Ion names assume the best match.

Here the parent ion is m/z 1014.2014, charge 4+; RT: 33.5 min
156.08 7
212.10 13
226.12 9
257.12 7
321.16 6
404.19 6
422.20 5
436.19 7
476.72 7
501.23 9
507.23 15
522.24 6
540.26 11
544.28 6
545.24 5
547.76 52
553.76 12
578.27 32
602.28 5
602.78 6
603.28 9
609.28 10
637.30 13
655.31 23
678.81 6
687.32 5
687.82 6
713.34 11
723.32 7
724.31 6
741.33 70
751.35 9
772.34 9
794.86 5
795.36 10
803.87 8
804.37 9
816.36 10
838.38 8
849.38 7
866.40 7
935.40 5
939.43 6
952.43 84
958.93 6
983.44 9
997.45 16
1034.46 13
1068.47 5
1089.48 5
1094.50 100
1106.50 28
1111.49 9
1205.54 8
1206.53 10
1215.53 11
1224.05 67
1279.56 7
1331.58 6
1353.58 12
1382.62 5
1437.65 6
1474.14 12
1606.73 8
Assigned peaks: 156.08 y1, 257.12 y2, 522.24 y4, 609.28 y5, 772.34 y6, 997.45 y8, 1094.50 y9, 547.76 y9++, 1437.65 y12, 958.93 y17++, 1111.49 y20++, 1224.05 y22++, 816.36 y22+++, 1331.58 y24++, 1474.14 y27++, 1034.46 y29+++, 1206.53 y34+++, 436.19 b4, 507.23 b5, 578.27 b6, 741.33 b7, 838.38 b8, 952.43 b9, 476.72 b9++, 1106.50 b11, 553.76 b11++, 602.28 b12++, 1606.73 b16, 803.87 b16++, 1205.54 y10-NH3, 602.78 y10-H2O++, 603.28 y10-NH3++, 1215.53 y22-NH3++, 1279.56 y23-NH3++, 723.32 b7-H2O, 935.40 b9-NH3, 1089.48 b11-NH3, 545.24 b11-NH3++, 687.32 b14-H2O++, 794.86 b16-H2O++, 795.36 b16-NH3++, 713.34 a7, 212.10 NP internal, 226.12 QP internal, 501.23 PSTSQ internal, 540.26 PHAAY internal, 687.82 b14-H2O++ 13C, 804.37 b16++ 13C
Hits:
  SNPHAAYPNPGPSTSQPQSSMGYSATSQQPPQYSHQTH via the M+1 peak [90%]
Elemental formula: C172H250N52O61S | Calculated mass: 4051.7780 Da

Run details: Taxon: Homo sapiens. Fragmented using HCD.